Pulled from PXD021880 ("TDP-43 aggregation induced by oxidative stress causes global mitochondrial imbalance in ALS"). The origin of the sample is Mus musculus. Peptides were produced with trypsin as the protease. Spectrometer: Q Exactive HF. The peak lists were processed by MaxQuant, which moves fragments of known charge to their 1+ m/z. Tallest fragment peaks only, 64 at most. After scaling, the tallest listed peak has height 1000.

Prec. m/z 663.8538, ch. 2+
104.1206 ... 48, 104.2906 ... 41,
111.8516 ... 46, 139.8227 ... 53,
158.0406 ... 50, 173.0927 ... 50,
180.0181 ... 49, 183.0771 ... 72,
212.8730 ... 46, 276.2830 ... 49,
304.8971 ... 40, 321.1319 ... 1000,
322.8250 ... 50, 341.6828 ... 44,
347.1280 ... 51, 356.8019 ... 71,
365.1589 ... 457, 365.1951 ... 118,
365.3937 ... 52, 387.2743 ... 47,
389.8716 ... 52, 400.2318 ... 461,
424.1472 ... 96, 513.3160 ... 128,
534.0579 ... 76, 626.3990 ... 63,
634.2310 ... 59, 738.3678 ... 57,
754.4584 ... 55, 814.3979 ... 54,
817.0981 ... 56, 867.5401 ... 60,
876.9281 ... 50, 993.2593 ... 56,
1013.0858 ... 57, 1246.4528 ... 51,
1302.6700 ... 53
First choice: EADGSLQLLPQR
Confidence in the match: 90%
PTMs: none | Error: -0.7 ppm | Cleavages seen: 5 of 11 | Protein: Alanine--tRNA ligase, mitochondrial (Aars2, Q14CH7) | Protein positions: 246-257 | Taxon: Mus musculus | Neutral mass: 1325.693 Da | Order not fixed by the main ion series: E1-S5, P10-R12
Fragment assignments:
104.1206 ... 48 [?], 104.2906 ... 41 [?],
111.8516 ... 46 [?], 139.8227 ... 53 [?],
158.0406 ... 50 [?], 173.0927 ... 50 [a(2)],
180.0181 ... 49 [?], 183.0771 ... 72 [b(2)-H2O],
212.8730 ... 46 [?], 276.2830 ... 49 [?],
304.8971 ... 40 [?], 321.1319 ... 1000 [?],
322.8250 ... 50 [?], 341.6828 ... 44 [?],
347.1280 ... 51 [?], 356.8019 ... 71 [?],
365.1589 ... 457 [?], 365.1951 ... 118 [?],
365.3937 ... 52 [?], 387.2743 ... 47 [?],
389.8716 ... 52 [?], 400.2318 ... 461 [y(3)],
424.1472 ... 96 [?], 513.3160 ... 128 [y(4)],
534.0579 ... 76 [?], 626.3990 ... 63 [y(5)],
634.2310 ... 59 [?], 738.3678 ... 57 [?],
754.4584 ... 55 [y(6)], 814.3979 ... 54 [b(8)],
817.0981 ... 56 [?], 867.5401 ... 60 [y(7)],
876.9281 ... 50 [?], 993.2593 ... 56 [?],
1013.0858 ... 57 [?], 1246.4528 ... 51 [?],
1302.6700 ... 53 [?]